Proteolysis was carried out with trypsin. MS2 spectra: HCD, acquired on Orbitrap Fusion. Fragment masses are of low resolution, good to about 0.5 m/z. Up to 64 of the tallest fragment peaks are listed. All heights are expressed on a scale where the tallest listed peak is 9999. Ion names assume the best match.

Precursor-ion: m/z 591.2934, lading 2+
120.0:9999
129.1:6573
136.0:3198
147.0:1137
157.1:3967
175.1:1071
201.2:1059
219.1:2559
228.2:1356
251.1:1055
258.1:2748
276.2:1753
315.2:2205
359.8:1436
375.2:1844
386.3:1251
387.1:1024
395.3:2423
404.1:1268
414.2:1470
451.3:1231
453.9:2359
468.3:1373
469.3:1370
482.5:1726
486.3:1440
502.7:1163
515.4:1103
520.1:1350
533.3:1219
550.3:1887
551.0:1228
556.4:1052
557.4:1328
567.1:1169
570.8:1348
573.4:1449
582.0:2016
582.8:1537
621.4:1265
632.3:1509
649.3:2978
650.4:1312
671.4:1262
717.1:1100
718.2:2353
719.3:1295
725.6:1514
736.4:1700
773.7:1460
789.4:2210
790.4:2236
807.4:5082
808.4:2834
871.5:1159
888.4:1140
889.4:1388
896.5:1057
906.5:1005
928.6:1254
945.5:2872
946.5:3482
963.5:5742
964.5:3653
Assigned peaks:
- y1, 120.0
- y2, 219.1
- y3, 276.2
- y4, 375.2
- y6, 533.3
- b2, 251.1
- b5, 550.3
- b6, 649.3
- b7, 736.4
- b8, 807.4
- b9, 906.5
- b10, 963.5
- y2-H2O, 201.2
- y3-H2O, 258.1
- b7-H2O, 718.2
- b8-H2O, 789.4
- b8-NH3, 790.4
- b9-H2O, 888.4
- b9-NH3, 889.4
- b10-H2O, 945.5
- b10-NH3, 946.5
- y7 or b6-NH3, 632.3
- b6 13C, 650.4
- b8 13C, 808.4
- b10 13C, 964.5
Rank 1: YSQGNVSAVGVT, 0.99
Modifications: none
Molecular formula: C50H80N14O19
Mass error: -0.1 ppm
Share of listed intensity explained: 51%
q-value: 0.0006
Precursor neutral mass: 1180.572 Da
Specificity: one end was not made by the enzyme